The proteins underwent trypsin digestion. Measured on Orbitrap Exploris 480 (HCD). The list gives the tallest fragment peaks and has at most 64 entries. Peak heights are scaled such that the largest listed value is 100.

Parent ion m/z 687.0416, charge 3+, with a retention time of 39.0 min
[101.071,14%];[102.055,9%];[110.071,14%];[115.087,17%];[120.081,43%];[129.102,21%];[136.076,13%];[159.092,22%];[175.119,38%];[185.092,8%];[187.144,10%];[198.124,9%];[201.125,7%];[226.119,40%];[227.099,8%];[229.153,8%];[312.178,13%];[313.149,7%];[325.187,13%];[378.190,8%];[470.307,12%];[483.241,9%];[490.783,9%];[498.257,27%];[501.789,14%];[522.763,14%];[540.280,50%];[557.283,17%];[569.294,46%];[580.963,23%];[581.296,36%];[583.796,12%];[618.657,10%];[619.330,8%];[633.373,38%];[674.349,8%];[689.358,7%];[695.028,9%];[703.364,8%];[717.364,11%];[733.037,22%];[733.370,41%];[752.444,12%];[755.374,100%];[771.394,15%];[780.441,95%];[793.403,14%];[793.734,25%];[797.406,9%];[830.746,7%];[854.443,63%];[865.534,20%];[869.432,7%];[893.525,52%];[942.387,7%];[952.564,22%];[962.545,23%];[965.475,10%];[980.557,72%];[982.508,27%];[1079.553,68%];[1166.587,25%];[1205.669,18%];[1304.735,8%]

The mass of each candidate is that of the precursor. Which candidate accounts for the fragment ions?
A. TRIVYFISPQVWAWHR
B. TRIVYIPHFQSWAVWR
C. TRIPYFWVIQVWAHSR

A, TRIVYFISPQVWAWHR.

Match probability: 99%
Labelled peaks: 101.071 [immonium Q], 110.071 [immonium H], 120.081 [immonium F], 136.076 [immonium Y], 159.092 [immonium W], 175.119 [y1], 185.092 [SP internal], 198.124 [PQ-CO internal], 201.125 [IS internal], 226.119 [PQ internal], 312.178 [y2], 313.149 [SPQ internal], 325.187 [PQV internal], 378.190 [y5++], 470.307 [b4], 483.241 [y7-NH3++], 490.783 [b8++], 498.257 [y3], 540.280 [y8++], 569.294 [y4], 583.796 [y9++], 633.373 [b5], 752.444 [a6], 755.374 [y5], 780.441 [b6], 854.443 [y6], 865.534 [a7], 893.525 [b7], 952.564 [a8], 962.545 [b8-H2O], 965.475 [y7-NH3], 980.557 [b8], 982.508 [y7], 1079.553 [y8], 1166.587 [y9], 1205.669 [b10], 1304.735 [b11]